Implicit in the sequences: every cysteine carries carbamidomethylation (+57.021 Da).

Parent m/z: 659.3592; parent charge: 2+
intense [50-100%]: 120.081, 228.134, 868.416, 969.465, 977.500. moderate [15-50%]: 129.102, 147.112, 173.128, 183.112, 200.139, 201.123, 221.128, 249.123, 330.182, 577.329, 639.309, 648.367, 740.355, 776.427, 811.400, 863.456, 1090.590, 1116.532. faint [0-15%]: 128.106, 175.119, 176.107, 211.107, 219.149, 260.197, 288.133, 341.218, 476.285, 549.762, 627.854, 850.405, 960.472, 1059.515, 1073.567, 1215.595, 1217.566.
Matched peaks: [(175.119, "y1 +R"), (476.285, "y4 +STL"), (577.329, "y5 +T"), (648.367, "y6 +A"), (776.427, "y7 +Q"), (863.456, "y8 +S"), (977.500, "y9 +N"), (1090.590, "y10 +L"), (228.134, "b2 +IN"), (341.218, "b3 +L"), (960.472, "y9-NH3"), (1073.567, "y10-NH3"), (211.107, "b2-NH3"), (200.139, "a2")]
Call: INLNSQATSTLR (prob. 0.99)
Mods: none
Monoisotopic mass: 1316.7048 Da
Matched intensity: 36%
Protein match: Vitellogenin domain-containing protein (pum2, A0A8C4GTF6)
Protein's organism: Dicentrarchus labrax
Precursor neutral mass: 1316.704 Da
Order not shown by the fragments: I1-N2, S9-L11
Looks chimeric with: VTFTGATGSSNFK (2+), giving y1 147.112, b2 201.123, y6 639.309, y7 740.355, y9 868.416, y10 969.465, y11 1116.532

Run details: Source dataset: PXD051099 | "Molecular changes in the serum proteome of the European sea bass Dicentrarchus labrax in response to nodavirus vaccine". Organism of origin: Dicentrarchus labrax. Conditions of this sample: material: blood serum. Digestion was done with trypsin. MS instrument: Orbitrap Exploris 480.